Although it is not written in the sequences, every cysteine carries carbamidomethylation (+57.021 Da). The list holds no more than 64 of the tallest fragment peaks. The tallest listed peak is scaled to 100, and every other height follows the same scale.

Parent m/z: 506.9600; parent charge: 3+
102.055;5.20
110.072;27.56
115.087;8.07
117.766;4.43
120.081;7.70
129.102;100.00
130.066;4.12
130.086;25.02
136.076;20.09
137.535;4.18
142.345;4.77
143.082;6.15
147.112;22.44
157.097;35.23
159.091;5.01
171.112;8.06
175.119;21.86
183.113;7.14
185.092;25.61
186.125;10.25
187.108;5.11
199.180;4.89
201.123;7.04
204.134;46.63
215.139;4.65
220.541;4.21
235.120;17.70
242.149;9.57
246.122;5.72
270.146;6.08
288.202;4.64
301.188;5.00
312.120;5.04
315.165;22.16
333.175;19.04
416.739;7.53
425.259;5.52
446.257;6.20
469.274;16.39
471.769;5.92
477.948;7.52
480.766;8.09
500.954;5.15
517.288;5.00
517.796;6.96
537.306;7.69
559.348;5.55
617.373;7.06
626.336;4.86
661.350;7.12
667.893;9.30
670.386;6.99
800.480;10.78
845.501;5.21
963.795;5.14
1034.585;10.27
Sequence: SPTKAPHLQLIEGK
Assignment confidence: 0.99
Other possibilities: none
Chemical formula: C68H115N19O20
Mass error: +1.0 ppm
Cleavages seen: 12 of 13
From protein: Band 4.1-like protein 2 (EPB41L2, O43491)
Protein's organism: Homo sapiens
Observed mass: 1517.858 Da
Stretches of unproven order: K4-A5
Fragment matches:
102.055;5.20 "E immonium"
110.072;27.56 "H immonium"
115.087;8.07 "unknown"
117.766;4.43 "unknown"
120.081;7.70 "unknown"
129.102;100.00 "y1-H2O"
130.066;4.12 "unknown"
130.086;25.02 "y1-NH3"
136.076;20.09 "unknown"
137.535;4.18 "unknown"
142.345;4.77 "unknown"
143.082;6.15 "unknown"
147.112;22.44 "y1"
157.097;35.23 "a2"
159.091;5.01 "unknown"
171.112;8.06 "unknown"
175.119;21.86 "unknown"
183.113;7.14 "unknown"
185.092;25.61 "b2"
186.125;10.25 "y2-H2O"
187.108;5.11 "y2-NH3"
199.180;4.89 "unknown"
201.123;7.04 "unknown"
204.134;46.63 "y2"
215.139;4.65 "unknown"
220.541;4.21 "unknown"
235.120;17.70 "PH internal"
242.149;9.57 "LQ internal"
246.122;5.72 "unknown"
270.146;6.08 "unknown"
288.202;4.64 "unknown"
301.188;5.00 "TKA internal"
312.120;5.04 "unknown"
315.165;22.16 "y3-H2O"
333.175;19.04 "y3"
416.739;7.53 "b8++"
425.259;5.52 "unknown"
446.257;6.20 "y4"
469.274;16.39 "y8++"
471.769;5.92 "b9-H2O++"
477.948;7.52 "y13+++"
480.766;8.09 "b9++"
500.954;5.15 "precursor-H2O+++"
517.288;5.00 "unknown"
517.796;6.96 "y9++"
537.306;7.69 "b10++"
559.348;5.55 "y5"
617.373;7.06 "y11++"
626.336;4.86 "unknown"
661.350;7.12 "unknown"
667.893;9.30 "y12++"
670.386;6.99 "y6-NH3"
800.480;10.78 "y7"
845.501;5.21 "unknown"
963.795;5.14 "unknown"
1034.585;10.27 "y9"

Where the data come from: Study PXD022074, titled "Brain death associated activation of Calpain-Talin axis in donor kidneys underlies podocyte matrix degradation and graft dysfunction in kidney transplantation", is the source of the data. The sample was obtained from Homo sapiens. The sample: run type: fraction series; material: kidney cortex biopsy, pooled; fraction: gel slice 06. The digestion used trypsin. The instrument in this experiment was Q Exactive HF.